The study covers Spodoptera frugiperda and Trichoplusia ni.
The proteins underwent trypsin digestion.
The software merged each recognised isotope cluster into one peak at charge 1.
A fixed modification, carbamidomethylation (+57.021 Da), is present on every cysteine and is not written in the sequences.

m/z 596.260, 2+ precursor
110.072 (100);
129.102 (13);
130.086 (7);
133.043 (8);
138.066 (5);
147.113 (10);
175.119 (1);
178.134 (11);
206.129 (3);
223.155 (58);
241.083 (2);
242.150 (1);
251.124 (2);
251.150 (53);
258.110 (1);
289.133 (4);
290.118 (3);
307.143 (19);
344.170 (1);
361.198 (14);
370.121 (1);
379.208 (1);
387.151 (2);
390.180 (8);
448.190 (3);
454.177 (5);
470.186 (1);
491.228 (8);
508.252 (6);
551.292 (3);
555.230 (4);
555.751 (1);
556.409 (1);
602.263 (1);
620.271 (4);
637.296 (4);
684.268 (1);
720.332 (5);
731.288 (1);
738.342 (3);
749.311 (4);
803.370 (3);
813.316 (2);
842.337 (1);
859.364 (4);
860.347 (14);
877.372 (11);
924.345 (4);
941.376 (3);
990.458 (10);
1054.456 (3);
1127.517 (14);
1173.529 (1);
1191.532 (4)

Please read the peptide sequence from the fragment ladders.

The precursor has m/z 596.260 and charge 2+, which gives a neutral mass of 1190.505 Da.

y series from the C-terminal end, starting value H2O + H+ (19.018):
y1 147.113: +128.095 = K
y2 307.143: +160.030 = C(+57.02)
y3 454.177: +147.034 = M(+15.99)
y4 555.230: +101.053 = T
y5 684.268: +129.038 = E
y6 813.316: +129.048 = E
y7 941.376: +128.060 = Q
y8 1054.456: +113.080 = L/I
Remaining mass between the last y ion and MH+: 137.06 = H

Series: b; read from: N-terminus; start: a proton (1.007):
b2 251.150: +250.143 = maybe H + L/I; order not shown
b3 379.208: +128.058 = Q
b4 508.252: +129.044 = E
b5 637.296: +129.044 = E
b6 738.342: +101.046 = T
Subtract the last b ion from the whole peptide (MH+, less water): 435.16 = a stretch that the mass alone does not identify

The match is the peptide HLQEETM[Oxidation]CK. Its calculated mass is 1190.506 Da. These steps cannot tell L from I.

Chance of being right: 99%
Assignments: [(110.072, "imm(H)"), (129.102, "y1-H2O"), (130.086, "y1-NH3"), (133.043, "imm(C(cam))"), (147.113, "y1"), (223.155, "a2"), (242.150, "int(LQ)"), (251.150, "b2"), (258.110, "int(QE)"), (289.133, "y2-H2O"), (290.118, "y2-NH3"), (307.143, "y2"), (361.198, "b3-H2O"), (379.208, "b3"), (387.151, "int(QEE)"), (390.180, "y3-CH4SO"), (454.177, "y3"), (491.228, "b4-NH3"), (508.252, "b4"), (555.230, "y4"), (620.271, "b5-NH3"), (637.296, "b5"), (684.268, "y5"), (720.332, "b6-H2O"), (738.342, "b6"), (749.311, "y6-CH4SO"), (813.316, "y6"), (877.372, "y7-CH4SO"), (924.345, "y7-NH3"), (941.376, "y7"), (990.458, "y8-CH4SO"), (1054.456, "y8")]